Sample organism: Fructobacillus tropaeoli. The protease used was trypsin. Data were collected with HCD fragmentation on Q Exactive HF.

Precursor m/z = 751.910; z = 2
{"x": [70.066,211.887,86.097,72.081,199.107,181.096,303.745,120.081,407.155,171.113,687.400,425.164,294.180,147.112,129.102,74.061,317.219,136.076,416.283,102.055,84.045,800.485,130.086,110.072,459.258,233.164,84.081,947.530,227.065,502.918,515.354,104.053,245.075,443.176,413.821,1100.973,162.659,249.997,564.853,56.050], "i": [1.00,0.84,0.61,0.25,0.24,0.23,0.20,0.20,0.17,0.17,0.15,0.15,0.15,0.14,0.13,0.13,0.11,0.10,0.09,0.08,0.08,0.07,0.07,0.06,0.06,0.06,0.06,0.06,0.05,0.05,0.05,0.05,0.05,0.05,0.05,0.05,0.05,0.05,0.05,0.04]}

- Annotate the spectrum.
  Imm-P 70.066
Imm-V 72.081
Imm-T 74.061
Imm-E-H2O 84.045
Imm-K-NH3 84.081
Imm-L/I 86.097
a1 102.055
Imm-F 120.081
y1-H2O 129.102
y1-NH3 130.086
y1 147.112
internal LG 171.113
internal PT-H2O 181.096
internal PT 199.107
b2-H2O 227.065
b2 245.075
y3 317.219
y4 416.283
b4-H2O 425.164
b4 443.176
internal PTLF 459.258
y5 515.354
y7 687.400
y8 800.485

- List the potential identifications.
  EDPTLFLGDVVGLK (0.99)

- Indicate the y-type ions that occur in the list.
  y1, y3, y4, y5, y7 and y8.

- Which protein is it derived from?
  Adenine-specific DNA N6-methylase (YtxK) (R53137_KAKDMLNK_01336, A0ABM9MZP2), residues 174 to 187; it is shared, with other genes numbering 1.